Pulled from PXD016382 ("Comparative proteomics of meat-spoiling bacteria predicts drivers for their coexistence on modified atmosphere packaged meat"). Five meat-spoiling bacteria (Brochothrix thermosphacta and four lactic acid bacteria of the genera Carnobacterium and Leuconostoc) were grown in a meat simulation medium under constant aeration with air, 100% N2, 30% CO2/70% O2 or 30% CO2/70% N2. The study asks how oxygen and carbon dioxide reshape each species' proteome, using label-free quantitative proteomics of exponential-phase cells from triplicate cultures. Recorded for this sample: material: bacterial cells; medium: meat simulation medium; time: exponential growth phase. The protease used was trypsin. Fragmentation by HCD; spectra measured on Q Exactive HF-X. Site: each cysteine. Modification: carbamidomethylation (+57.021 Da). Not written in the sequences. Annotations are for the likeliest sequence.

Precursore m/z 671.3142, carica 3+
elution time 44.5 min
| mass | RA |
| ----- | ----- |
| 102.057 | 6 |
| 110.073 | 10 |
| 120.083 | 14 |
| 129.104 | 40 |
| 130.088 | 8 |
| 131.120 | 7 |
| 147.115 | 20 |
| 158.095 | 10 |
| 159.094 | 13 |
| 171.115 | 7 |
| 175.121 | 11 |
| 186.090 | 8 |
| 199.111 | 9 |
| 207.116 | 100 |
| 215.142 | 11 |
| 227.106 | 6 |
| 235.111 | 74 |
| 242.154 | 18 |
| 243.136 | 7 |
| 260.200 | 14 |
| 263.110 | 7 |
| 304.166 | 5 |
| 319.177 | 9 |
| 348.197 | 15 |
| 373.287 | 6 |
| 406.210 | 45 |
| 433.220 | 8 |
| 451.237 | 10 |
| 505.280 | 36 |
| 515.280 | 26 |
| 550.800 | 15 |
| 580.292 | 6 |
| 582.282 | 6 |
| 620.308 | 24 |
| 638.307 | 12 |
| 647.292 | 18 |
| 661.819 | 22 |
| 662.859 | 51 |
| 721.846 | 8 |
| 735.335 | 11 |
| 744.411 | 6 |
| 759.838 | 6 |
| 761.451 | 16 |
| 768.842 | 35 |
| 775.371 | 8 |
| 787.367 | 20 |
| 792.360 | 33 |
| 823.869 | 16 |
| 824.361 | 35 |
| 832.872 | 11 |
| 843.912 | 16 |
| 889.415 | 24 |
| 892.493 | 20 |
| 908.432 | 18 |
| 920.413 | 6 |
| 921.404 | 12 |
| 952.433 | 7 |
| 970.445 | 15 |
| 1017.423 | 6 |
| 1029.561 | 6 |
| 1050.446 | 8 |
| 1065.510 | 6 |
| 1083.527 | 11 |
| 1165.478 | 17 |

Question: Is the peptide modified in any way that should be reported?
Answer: Yes, record deamidation on N12.

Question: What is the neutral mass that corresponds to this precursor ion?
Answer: The neutral mass is 2010.921 Da, from (m/z − 1.00728) × 3.

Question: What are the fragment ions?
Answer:
102.057,imm E
120.083,imm F
158.095,y1-NH3
159.094,imm W
175.121,y1
186.090,internal QG
207.116,a2
235.111,b2
242.154,internal LQ
319.177,y3
348.197,b3
406.210,y4
505.280,y5
620.308,y6
647.292,y12^2+
735.335,y7
759.838,y14-H2O^2+
768.842,y14^2+
792.360,y8
823.869,y15-H2O^2+
824.361,y15-NH3^2+
832.872,y15^2+
889.415,y16^2+
921.404,y9
1050.446,y10
1165.478,y11

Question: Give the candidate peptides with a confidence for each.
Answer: SFLQGWKDEEGN(deam)DVSSGR (confidence 99%)

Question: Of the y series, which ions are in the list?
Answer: y1, y3, y4, y5, y6, y7, y8, y9, y10, y11, y12, y14, y15 and y16.

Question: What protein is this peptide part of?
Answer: Anaerobic ribonucleoside-triphosphate reductase (nrdD, A0AAW8RA75, Carnobacterium divergens), residues 410 to 427; number of other genes with the same peptide: 1.